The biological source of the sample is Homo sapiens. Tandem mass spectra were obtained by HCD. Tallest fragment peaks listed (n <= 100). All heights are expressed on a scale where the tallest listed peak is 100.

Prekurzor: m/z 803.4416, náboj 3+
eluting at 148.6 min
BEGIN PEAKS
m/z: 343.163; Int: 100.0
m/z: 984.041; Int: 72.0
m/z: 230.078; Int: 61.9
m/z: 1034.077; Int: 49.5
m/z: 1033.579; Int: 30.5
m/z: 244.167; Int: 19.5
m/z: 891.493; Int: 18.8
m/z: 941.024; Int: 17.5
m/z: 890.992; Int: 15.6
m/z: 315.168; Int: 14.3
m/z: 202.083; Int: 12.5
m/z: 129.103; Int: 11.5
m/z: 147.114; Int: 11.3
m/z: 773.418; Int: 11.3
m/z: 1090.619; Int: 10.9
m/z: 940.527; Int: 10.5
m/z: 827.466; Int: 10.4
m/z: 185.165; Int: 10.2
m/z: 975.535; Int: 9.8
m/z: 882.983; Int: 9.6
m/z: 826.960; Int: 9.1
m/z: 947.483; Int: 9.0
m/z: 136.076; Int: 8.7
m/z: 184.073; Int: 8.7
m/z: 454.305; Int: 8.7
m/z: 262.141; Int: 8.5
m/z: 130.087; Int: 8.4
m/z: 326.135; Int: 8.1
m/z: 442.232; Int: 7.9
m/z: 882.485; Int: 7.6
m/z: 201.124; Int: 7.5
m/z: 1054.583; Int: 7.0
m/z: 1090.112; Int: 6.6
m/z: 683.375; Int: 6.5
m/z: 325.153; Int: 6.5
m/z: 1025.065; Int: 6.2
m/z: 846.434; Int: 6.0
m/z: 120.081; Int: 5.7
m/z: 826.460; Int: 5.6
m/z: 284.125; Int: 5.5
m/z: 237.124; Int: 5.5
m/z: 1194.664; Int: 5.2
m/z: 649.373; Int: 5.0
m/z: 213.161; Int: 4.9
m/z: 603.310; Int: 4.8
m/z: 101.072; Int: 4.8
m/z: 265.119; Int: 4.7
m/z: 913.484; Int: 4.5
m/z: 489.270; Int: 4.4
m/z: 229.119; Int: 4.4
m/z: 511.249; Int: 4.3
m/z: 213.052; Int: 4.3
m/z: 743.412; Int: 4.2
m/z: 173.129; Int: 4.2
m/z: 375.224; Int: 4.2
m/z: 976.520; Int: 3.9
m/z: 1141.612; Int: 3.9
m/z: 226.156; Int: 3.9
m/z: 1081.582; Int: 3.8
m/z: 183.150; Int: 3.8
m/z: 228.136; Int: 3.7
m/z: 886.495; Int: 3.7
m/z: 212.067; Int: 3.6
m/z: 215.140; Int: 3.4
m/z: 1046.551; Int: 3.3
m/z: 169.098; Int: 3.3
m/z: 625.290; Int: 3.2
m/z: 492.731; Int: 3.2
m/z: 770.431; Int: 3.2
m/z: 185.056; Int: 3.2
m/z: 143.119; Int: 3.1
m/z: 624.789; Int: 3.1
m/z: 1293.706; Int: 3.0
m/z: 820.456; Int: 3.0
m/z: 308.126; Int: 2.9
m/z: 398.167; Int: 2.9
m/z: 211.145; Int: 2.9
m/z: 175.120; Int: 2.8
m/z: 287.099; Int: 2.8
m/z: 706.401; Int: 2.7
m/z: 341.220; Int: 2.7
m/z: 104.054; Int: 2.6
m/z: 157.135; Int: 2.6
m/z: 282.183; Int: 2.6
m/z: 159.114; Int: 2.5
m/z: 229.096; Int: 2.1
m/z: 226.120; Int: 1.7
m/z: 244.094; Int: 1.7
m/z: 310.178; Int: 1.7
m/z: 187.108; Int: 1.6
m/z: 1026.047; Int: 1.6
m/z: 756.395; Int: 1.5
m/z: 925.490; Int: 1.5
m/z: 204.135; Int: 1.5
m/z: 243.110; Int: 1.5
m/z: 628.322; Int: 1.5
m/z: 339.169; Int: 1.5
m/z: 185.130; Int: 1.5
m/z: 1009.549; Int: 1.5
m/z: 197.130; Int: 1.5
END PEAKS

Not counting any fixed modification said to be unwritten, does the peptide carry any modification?
Negative.

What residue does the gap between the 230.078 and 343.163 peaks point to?
It works out to 113.085, which fits leucine or isoleucine (L/I) (residue mass 113.084).

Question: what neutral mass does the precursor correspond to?
2407.303 Da. Working: subtract the proton mass 1.00728 from the m/z, then multiply by 3.

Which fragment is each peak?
[(147.114, "y1"), (262.141, "y2"), (375.224, "y3"), (489.270, "y4"), (603.310, "y5"), (773.418, "y7"), (886.495, "y8"), (1054.583, "y10"), (1141.612, "y11"), (649.373, "y12++"), (826.960, "y15++"), (890.992, "y16++"), (940.527, "y17++"), (984.041, "y18++"), (1033.579, "y19++"), (1090.112, "y20++"), (230.078, "b2"), (343.163, "b3"), (442.232, "b4"), (756.395, "b7"), (129.103, "y1-H2O"), (130.087, "y1-NH3"), (882.485, "y16-NH3++"), (975.535, "y18-NH3++"), (1025.065, "y19-NH3++"), (212.067, "b2-H2O"), (213.052, "b2-NH3"), (325.153, "b3-H2O"), (326.135, "b3-NH3"), (511.249, "b5-H2O"), (202.083, "a2"), (315.168, "a3"), (157.135, "internal-AI-CO"), (159.114, "internal-VS-CO"), (169.098, "internal-PA"), (185.130, "internal-AI"), (185.165, "internal-LV-CO"), (187.108, "internal-VS"), (201.124, "internal-DL-CO"), (213.161, "internal-LV"), (228.136, "internal-VQ"), (229.096, "internal-NN"), (229.119, "internal-DL"), (243.110, "internal-QN"), (282.183, "internal-PAI"), (101.072, "immonium Q"), (827.466, "y15++ iso1"), (882.983, "y16-NH3++ iso1"), (891.493, "y16++ iso1"), (941.024, "y17++ iso1"), (1034.077, "y19++ iso1"), (1090.619, "y20++ iso1")]

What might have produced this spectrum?
NDLVSVQNQLRSPAIGLNNLDK (confidence 0.99)

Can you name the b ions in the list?
b2, b3, b4 and b7.

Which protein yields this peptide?
Ras GTPase-activating-like protein IQGAP2 (IQGAP2, Q13576), residues 385 to 406.

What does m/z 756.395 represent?
m/z 756.395 corresponds to b7, i.e. the first 7 residues (NDLVSVQ), charge 1+.

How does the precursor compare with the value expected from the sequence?
That is an error of +8.7 ppm, since the calculated m/z is 803.4346.